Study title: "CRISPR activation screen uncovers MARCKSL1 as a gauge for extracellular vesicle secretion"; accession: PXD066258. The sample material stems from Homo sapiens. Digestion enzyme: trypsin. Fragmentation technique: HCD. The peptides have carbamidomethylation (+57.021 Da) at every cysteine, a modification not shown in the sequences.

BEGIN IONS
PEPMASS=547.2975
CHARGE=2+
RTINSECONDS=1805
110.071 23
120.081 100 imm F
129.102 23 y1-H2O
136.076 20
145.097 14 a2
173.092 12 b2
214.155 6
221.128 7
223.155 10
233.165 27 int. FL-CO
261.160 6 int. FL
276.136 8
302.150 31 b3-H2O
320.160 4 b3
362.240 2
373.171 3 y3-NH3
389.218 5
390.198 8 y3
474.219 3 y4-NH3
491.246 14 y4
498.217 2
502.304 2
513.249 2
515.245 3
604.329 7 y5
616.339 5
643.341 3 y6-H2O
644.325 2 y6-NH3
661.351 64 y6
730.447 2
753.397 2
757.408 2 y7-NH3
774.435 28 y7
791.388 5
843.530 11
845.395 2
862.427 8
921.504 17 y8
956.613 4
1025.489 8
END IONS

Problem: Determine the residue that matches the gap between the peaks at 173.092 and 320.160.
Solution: The separation is 147.068, consistent with phenylalanine (F) at residue mass 147.068.

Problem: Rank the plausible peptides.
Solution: ATFLGLTNEK
Probability correct: 99%
Not ruled out: -

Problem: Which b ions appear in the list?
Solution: b2 and b3.

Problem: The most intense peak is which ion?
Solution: m/z 120.081, ion imm F, the immonium ion of phenylalanine.